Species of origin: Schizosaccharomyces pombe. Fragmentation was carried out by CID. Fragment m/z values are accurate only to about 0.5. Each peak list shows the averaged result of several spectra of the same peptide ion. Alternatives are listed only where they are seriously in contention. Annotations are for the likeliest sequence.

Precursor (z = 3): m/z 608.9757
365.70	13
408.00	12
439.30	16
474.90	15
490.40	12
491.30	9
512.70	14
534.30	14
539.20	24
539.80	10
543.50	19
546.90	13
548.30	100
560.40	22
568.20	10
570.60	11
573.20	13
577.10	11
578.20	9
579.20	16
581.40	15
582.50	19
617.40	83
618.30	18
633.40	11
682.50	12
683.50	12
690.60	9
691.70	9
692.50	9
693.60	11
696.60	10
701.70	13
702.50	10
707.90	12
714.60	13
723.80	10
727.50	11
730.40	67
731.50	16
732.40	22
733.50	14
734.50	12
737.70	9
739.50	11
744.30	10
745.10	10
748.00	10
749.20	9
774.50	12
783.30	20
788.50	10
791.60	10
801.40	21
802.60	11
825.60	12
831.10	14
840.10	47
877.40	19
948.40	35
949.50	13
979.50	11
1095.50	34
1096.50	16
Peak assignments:
560.40  y5+
617.40  y6+ +G
730.40  y7+ +I
877.40  y8+ +F
439.30  y8++
512.70  y9++ +F
573.20  b5+
801.40  b7+ +LD
948.40  b8+ +F
474.90  b8++
1095.50  b9+ +F
548.30  b9++
633.40  b11++ +IG
690.60  b12++ +N
748.00  b13++ +D
840.10  b15++ +AL
783.30  b14++ or b7-H2O+
618.30  y6+ 13C
731.50  y7+ 13C
802.60  b7+ 13C
949.50  b8+ 13C
1096.50  b9+ 13C
Best match: RATEDLDFFIGNDALK (near certain, 99%)
Modified residues: none
Molecular formula: C81H125N21O27
Bonds covered: 9 of 15
From protein: Actin-related protein 3 (act2, P32390)
Residues: 67-82
Taxon: Schizosaccharomyces pombe
Stretches of unproven order: R1-D5, L6-D7, A14-L15